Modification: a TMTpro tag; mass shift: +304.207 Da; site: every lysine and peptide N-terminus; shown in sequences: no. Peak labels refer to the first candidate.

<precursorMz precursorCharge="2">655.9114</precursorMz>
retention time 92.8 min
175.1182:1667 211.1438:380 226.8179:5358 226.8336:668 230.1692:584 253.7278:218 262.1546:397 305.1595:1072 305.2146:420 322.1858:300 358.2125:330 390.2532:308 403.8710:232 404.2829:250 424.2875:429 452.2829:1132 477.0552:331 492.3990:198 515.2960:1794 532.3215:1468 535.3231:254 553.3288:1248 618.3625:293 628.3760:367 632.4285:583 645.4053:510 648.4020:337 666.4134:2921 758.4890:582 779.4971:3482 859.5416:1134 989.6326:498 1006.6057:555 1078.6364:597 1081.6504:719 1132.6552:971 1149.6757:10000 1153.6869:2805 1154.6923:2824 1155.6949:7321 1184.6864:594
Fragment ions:
m/z 175.1182: y1 +R
m/z 322.1858: y2 +F
m/z 532.3215: y4 +PI
m/z 645.4053: y5 +L
m/z 758.4890: y6 +L
m/z 859.5416: y7 +T
m/z 452.2829: b1 +F
m/z 553.3288: b2 +T
m/z 666.4134: b3 +L
m/z 779.4971: b4 +L
m/z 989.6326: b6 +PI
m/z 305.1595: y2-NH3
m/z 515.2960: y4-NH3
m/z 628.3760: y5-NH3
m/z 535.3231: b2-H2O
m/z 648.4020: b3-H2O
m/z 424.2875: a1
m/z 358.2125: internal PIF
m/z 305.2146: whole tag
Top hit: FTLLPIFR
Match confidence: confident, 99%
Molecular formula: C59[13C]7H104N12[15N]2O13
Theoretical neutral mass: 1309.8083 Da
Matched intensity: 36%
Backbone bonds with an ion: 6 of 7
Neutral mass: 1309.808 Da

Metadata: Proteins were subjected to digestion with trypsin. Spectrometer: Orbitrap Fusion Lumos.